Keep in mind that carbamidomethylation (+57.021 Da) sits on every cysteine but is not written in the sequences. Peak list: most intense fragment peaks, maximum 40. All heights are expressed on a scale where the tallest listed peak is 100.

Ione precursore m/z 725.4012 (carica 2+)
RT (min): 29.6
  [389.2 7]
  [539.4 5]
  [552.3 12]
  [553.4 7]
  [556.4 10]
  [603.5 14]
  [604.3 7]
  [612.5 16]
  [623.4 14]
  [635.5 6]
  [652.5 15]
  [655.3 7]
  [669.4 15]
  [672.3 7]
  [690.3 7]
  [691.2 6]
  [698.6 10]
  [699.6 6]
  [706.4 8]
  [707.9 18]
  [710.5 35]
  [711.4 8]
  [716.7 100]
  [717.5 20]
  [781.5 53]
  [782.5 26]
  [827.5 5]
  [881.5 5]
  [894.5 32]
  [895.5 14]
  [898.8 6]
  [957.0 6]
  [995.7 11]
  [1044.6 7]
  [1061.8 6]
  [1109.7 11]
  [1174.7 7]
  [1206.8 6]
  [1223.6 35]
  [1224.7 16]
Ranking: {"IINNTLASAYLEK": 0.99}
Theoretical neutral mass: 1448.7875 Da
Error: +0.2 ppm
Backbone bonds with an ion: 10 of 12
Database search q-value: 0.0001
Fragment assignments: y3+ (389.2), b5-NH3+ (539.4), y4+ (552.3), b5+ (556.4), y11-H2O++ (603.5), y11++ (612.5), y5+ (623.4), b6-NH3+ (652.5), b6+ (669.4), y6+ (710.5), y6+ iso1 (711.4), p-H2O++ (716.7), y7+ (781.5), y7+ iso1 (782.5), b8+ (827.5), b9-NH3+ (881.5), y8+ (894.5), y8+ iso1 (895.5), y9+ (995.7), b10-NH3+ (1044.6), b10+ (1061.8), y10+ (1109.7), b11+ (1174.7), y11+ (1223.6), y11+ iso1 (1224.7)

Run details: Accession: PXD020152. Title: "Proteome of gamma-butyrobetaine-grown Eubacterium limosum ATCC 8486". Sample from Eubacterium limosum. The sample: strain: ATCC 8486; genome: CP019962.1; material: cells; treatment: gamma-butyrobetaine as growth substrate; dose: 50 mM; medium: defined anaerobic low salt medium. The peptides result from digestion with trypsin. MS instrument: Orbitrap Fusion. Fragment m/z values are accurate only to about 0.5.